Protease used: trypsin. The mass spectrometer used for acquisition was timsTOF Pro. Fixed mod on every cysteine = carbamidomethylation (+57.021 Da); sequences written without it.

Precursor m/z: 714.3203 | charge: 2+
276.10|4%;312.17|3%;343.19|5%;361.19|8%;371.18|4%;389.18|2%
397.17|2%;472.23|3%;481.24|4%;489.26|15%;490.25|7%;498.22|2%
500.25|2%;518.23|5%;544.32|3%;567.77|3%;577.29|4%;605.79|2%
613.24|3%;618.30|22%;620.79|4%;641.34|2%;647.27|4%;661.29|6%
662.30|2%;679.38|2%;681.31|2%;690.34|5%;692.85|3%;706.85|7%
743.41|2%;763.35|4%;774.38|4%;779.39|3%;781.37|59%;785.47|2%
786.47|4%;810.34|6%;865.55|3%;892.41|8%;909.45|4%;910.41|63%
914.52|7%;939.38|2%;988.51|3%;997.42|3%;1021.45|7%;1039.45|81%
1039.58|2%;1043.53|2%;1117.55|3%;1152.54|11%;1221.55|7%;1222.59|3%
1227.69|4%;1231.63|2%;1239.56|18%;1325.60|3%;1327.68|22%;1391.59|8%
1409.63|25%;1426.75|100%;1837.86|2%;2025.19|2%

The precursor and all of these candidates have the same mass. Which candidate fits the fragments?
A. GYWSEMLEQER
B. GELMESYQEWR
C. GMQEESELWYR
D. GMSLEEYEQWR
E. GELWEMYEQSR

Candidate D, GMSLEEYEQWR.

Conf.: 0.99
Ion assignments: 276.10 -> b3, 343.19 -> y2-H2O, 361.19 -> y2, 371.18 -> b4-H2O, 472.23 -> y3-NH3, 489.26 -> y3, 518.23 -> b5, 567.77 -> y8-H2O++, 618.30 -> y4, 647.27 -> b6, 763.35 -> y5-H2O, 781.37 -> y5, 810.34 -> b7, 892.41 -> y6-H2O, 910.41 -> y6, 939.38 -> b8, 1021.45 -> y7-H2O, 1039.45 -> y7, 1152.54 -> y8, 1221.55 -> y9-H2O, 1239.56 -> y9